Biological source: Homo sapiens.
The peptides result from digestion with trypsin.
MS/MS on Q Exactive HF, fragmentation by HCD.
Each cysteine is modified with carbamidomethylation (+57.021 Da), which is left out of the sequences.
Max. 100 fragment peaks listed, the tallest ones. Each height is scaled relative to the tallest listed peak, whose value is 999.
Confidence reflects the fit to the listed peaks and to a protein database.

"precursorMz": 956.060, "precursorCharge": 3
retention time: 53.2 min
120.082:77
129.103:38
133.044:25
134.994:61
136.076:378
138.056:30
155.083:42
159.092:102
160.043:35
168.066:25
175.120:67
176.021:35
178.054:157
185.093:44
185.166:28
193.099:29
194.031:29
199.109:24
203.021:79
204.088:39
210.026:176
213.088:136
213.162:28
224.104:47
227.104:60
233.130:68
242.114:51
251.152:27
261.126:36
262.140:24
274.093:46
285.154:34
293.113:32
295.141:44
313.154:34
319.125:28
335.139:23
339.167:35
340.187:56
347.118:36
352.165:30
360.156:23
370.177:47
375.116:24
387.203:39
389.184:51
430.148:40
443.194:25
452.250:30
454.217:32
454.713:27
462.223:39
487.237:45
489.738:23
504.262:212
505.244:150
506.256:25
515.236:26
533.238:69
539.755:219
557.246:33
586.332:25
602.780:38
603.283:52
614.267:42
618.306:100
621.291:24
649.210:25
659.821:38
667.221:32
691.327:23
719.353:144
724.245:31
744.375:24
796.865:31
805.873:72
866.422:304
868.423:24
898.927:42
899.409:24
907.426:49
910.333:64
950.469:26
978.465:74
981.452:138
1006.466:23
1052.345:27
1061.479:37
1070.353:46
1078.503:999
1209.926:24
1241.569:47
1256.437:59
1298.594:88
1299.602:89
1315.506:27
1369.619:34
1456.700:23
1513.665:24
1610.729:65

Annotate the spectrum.
* 120.082 = immonium F
* 133.044 = immonium C(cam)
* 136.076 = immonium Y
* 155.083 = internal-PG
* 159.092 = immonium W
* 175.120 = y1+
* 185.093 = internal-PD-CO
* 199.109 = internal-PT
* 213.088 = internal-PD
* 224.104 = internal-PGS-H2O
* 233.130 = internal-YP-CO
* 242.114 = internal-PGS
* 261.126 = internal-YP
* 293.113 = internal-YE
* 295.141 = internal-TNP-H2O
* 313.154 = internal-TNP
* 347.118 = a4+
* 360.156 = internal-PDF
* 370.177 = internal-PGSAG
* 375.116 = b4+
* 389.184 = internal-AGYP
* 487.237 = y4-NH3+
* 504.262 = y4+
* 533.238 = internal-PGSAGY
* 539.755 = y9++
* 618.306 = y5+
* 621.291 = y10++
* 649.210 = b6-H2O+
* 667.221 = b6+
* 719.353 = y6+
* 724.245 = b7+
* 796.865 = y15-H2O++
* 805.873 = y15++
* 866.422 = y7+
* 910.333 = b8+
* 981.452 = y8+
* 1052.345 = b9-H2O+
* 1061.479 = y9-NH3+
* 1070.353 = b9+
* 1078.503 = y9+
* 1241.569 = y10+
* 1256.437 = b10+
* 1298.594 = y11+
* 1299.602 = y11+ 13C
* 1369.619 = y12+
* 1610.729 = y15+

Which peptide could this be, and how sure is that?
DGSDYEGWCWPGSAGYPDFTNPTMR (very strong)

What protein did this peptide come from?
Neutral alpha-glucosidase AB (GANAB, Q14697), residues 494 to 518.